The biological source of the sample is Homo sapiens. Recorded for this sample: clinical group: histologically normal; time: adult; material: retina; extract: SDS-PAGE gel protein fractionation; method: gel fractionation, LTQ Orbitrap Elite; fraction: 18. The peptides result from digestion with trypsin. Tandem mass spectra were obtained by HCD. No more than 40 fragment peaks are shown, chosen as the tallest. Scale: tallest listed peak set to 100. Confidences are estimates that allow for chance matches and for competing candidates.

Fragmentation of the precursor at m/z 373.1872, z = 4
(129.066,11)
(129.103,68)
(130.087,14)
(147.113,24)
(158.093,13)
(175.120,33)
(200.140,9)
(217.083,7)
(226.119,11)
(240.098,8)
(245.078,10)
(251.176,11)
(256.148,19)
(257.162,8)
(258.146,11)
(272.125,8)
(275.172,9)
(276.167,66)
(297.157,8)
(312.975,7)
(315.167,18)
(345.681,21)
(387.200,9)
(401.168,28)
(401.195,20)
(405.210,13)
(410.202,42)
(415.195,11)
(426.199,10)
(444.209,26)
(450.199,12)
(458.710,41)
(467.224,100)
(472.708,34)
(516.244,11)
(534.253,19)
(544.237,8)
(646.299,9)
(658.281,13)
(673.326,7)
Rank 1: AKDELNEREETR [very strong, 99%]
Modifications: none | Monoisotopic mass: 1488.7168 Da | Precursor mass error: +1.9 ppm | Intensity explained: 62% | Bond coverage: 10 of 11 | Order taken from the database: A1-K2
Peak labels: 467.224 (y7²⁺) | 276.167 (y2) | 410.202 (y6²⁺) | 458.710 (y7-NH3²⁺) | 175.120 (y1) | 444.209 (b4) | 345.681 (y5²⁺) | 401.195 (y6-H2O²⁺) | 534.253 (y4) | 315.167 (b3) | 158.093 (y1-NH3) | 405.210 (y3) | 516.244 (y4-H2O) | 415.195 (int. ERE) | 426.199 (b4-H2O) | 245.078 (int. DE) | 387.200 (y3-H2O) | 200.140 (b2) | 297.157 (b3-H2O) | 544.237 (int. EREE) | 217.083 (int. DE-CO) | 673.326 (y5-NH3)